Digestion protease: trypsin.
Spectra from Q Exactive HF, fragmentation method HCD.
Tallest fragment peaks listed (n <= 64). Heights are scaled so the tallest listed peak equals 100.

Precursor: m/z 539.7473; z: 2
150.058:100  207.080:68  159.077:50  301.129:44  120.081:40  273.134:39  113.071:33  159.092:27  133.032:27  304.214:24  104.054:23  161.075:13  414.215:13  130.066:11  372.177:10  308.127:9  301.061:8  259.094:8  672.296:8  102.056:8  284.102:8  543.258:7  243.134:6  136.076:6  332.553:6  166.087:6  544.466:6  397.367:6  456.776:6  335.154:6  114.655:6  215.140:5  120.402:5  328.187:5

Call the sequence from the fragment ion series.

The precursor m/z of 539.7473 at charge 2+ translates to a neutral mass of 1077.480 Da.

y ions read from the C-terminal end; the starting point is water plus a proton (19.018):
y1 150.058: +131.040 = M
y2 207.080: +57.022 = G
y3 308.127: +101.047 = T
How far from the last y ion to MH+? 770.36 = a gap, left open

Starting from a proton (1.007), the b series reads from the N-terminus:
b2 301.129: +300.122 = a mass that would fit H + Y, or N + W
b3 414.215: +113.086 = L/I
b4 543.258: +129.043 = E
b5 672.296: +129.038 = E

Joining the ladders at b 672.296 and y 308.127: 99.07 = V

Sequence with mass gaps: [300.122 Da]LEEVTGM. Each L may be isoleucine.

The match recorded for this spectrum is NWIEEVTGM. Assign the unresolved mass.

300.122 = NW (calculated 300.122)
Total: 1077.480 Da calculated, 1077.480 Da from the precursor.

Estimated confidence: 99%
Assignments: 102.056 immonium E | 104.054 immonium M | 150.058 y1 | 159.077 internal TG | 159.092 immonium W | 207.080 y2 | 215.140 internal IE-CO | 243.134 internal IE | 259.094 internal EE | 273.134 a2 | 284.102 b2-NH3 | 301.129 b2 | 308.127 y3 | 372.177 internal IEE | 414.215 b3 | 543.258 b4 | 672.296 b5